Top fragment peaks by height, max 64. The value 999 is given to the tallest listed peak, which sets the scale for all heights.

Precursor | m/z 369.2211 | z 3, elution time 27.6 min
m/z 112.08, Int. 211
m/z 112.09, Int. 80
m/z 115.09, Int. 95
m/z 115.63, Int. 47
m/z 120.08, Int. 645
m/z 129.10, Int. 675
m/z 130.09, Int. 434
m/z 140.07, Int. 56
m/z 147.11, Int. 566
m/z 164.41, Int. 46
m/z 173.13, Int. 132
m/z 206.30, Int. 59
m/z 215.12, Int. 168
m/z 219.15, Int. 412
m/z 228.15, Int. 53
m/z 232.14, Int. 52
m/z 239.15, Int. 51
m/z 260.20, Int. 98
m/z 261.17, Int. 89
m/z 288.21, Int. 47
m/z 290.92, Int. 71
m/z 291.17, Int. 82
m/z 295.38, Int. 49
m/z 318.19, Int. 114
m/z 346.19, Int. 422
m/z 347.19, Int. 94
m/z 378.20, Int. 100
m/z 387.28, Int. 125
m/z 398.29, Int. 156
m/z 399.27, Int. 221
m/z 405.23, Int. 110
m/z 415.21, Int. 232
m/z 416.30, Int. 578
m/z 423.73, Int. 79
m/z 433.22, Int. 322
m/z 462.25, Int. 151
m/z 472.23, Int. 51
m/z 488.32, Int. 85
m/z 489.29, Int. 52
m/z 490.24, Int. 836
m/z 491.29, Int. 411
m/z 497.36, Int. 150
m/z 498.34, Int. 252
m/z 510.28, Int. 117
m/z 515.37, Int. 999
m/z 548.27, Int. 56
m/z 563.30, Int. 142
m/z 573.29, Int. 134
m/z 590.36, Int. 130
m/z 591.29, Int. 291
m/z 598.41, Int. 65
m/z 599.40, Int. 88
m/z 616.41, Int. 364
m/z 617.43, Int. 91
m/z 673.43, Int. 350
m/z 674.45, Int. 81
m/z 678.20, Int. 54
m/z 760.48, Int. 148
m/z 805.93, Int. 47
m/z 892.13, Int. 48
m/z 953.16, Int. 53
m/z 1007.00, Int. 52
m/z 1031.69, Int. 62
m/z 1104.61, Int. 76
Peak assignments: 147.11 y1+ +K, 260.20 y2+ +L, 416.30 y3+ +R, 515.37 y4+ +V, 616.41 y5+ +T, 673.43 y6+ +G, 346.19 b2+ +(+42.01)-RF, 433.22 b3+ +S, 490.24 b4+ +G, 591.29 b5+ +T, 423.73 b7++ +VR, 129.10 y1-H2O+, 130.09 y1-NH3+, 399.27 y3-NH3+, 498.34 y4-NH3+, 598.41 y5-H2O+, 415.21 b3-H2O+, 472.23 b4-H2O+, 318.19 a2+, 405.23 a3+, 112.09 R-NH3 immonium, 120.08 F immonium
ID: (+42.01)-RFSGTVRLK (0.99)
Modifications: acetylation on the N-terminus
Calculated monoisotopic mass: 1104.6404 Da
Mass error: +1.0 ppm
Protein match: Large ribosomal subunit protein uL1 (RPL10A, P62906)
Precursor neutral mass: 1104.641 Da
Residues whose order the peaks leave open: R1-F2

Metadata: Biological source: Homo sapiens. Digestion of the proteins employed trypsin. Fragmentation by HCD.